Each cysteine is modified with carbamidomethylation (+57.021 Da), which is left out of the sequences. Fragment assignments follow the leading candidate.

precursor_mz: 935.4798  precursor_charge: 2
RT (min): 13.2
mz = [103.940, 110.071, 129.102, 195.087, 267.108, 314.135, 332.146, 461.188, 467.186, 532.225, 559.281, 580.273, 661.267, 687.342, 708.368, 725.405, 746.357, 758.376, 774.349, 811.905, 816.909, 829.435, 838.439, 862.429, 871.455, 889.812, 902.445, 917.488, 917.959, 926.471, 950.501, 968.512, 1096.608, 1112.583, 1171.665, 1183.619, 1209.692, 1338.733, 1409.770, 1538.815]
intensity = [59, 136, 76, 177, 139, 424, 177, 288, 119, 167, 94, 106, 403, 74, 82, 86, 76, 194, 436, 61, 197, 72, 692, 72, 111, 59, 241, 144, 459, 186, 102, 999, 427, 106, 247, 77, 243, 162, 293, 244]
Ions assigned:
  559.281 y5
  687.342 y6 +Q
  758.376 y7 +A
  871.455 y8 +L
  968.512 y9 +P
  1096.608 y10 +K
  1209.692 y11 +I
  1338.733 y12 +E
  1409.770 y13 +A
  1538.815 y14 +E
  838.439 y15++ +H
  195.087 b2 +GH
  332.146 b3 +H
  461.188 b4 +E
  532.225 b5 +A
  661.267 b6 +E
  774.349 b7 +I
  902.445 b8 +K
  1112.583 b10 +PL
  1183.619 b11 +A
  811.905 b15++
  862.429 b16++ +T
  129.102 y1-H2O
  950.501 y9-H2O
  829.435 y15-H2O++
  314.135 b3-H2O
  746.357 a7
  926.471 p-H2O++
  267.108 HE internal
  467.186 HEAE internal
  110.071 immonium H
Match: GHHEAEIKPLAQSH[Oxidation]ATK, 0.35; else GHHEAELKPLAQSH[Oxidation]ATK, 0.35
Mass alone cannot separate the I and L versions.

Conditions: The biological source of the sample is Homo sapiens. The sample: material: right atrium biopsy; clinical group: mitral valve regurgitation; fraction: 12. The digestion used trypsin. The measurements used Q Exactive as the mass spectrometer and HCD for fragmentation.